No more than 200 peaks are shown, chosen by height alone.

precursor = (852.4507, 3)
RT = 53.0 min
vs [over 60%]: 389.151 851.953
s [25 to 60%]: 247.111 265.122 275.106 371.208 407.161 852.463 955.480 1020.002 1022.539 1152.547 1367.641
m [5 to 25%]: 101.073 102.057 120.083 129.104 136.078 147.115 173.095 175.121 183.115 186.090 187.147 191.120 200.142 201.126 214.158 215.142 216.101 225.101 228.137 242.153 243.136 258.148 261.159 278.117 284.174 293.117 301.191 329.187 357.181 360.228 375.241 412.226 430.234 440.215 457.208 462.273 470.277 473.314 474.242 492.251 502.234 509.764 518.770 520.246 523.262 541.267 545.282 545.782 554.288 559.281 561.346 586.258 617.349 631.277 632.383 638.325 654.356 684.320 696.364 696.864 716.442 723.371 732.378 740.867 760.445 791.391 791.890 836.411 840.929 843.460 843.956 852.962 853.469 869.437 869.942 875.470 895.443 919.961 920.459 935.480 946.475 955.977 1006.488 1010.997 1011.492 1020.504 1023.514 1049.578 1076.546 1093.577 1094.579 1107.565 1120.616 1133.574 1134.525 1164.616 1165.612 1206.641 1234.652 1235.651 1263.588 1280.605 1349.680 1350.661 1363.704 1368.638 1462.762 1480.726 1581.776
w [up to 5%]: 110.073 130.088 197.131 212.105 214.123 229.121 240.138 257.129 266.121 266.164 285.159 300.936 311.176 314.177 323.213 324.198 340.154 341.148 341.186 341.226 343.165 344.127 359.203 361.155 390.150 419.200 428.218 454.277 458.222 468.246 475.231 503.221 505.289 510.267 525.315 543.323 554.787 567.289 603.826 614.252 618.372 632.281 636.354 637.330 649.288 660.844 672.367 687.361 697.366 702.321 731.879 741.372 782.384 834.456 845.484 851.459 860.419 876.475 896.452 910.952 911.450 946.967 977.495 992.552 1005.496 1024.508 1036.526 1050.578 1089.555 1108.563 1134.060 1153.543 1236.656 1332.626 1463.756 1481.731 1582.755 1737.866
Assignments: 175.121 = y1, 375.241 = y3, 462.273 = y4, 561.346 = y5, 632.383 = y6, 760.445 = y7, 875.470 = y8, 1022.539 = y9, 1093.577 = y10, 1164.616 = y11, 1235.651 = y12, 173.095 = b2, 836.411 = b9, 935.480 = b10, 468.246 = b10^2+, 1036.526 = b11, 518.770 = b11^2+, 1107.565 = b12, 554.288 = b12^2+, 1206.641 = b13, 603.826 = b13^2+, 660.844 = b14^2+, 696.364 = b15^2+, 1462.762 = b16, 731.879 = b16^2+, 840.929 = b18^2+, 1076.546 = y10-NH3, 212.105 = b3-H2O, 509.764 = b11-H2O^2+, 1089.555 = b12-H2O, 545.282 = b12-H2O^2+, 687.361 = b15-H2O^2+, 723.371 = b16-NH3^2+, 101.073 = Imm-Q, 110.073 = Imm-H, 120.083 = Imm-F, 510.267 = b11-H2O^2+ M+1, 545.782 = b12-H2O^2+ M+1, 554.787 = b12^2+ M+1, 696.864 = b15^2+ M+1, 697.366 = b15^2+ M+2, 876.475 = y8 M+1, 1094.579 = y10 M+1, 1108.563 = b12 M+1, 1165.612 = y11 M+1, 1236.656 = y12 M+1, 1463.756 = b16 M+1
Call: ATGGVHNAQVTAVNAAAFDQAVSSLR [near certain]
PTMs: none; Monoisotopic mass: 2554.2888 Da; Precursor mass error: +16.2 ppm; Explained intensity: 19%; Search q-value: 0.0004; Precursor neutral mass: 2554.330 Da

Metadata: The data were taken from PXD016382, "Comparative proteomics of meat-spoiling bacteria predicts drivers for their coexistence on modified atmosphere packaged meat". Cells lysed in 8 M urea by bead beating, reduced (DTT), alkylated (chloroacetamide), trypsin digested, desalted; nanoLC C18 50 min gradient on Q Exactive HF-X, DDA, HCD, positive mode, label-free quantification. enzyme=trypsin. Run on Q Exactive HF-X, fragmented with HCD.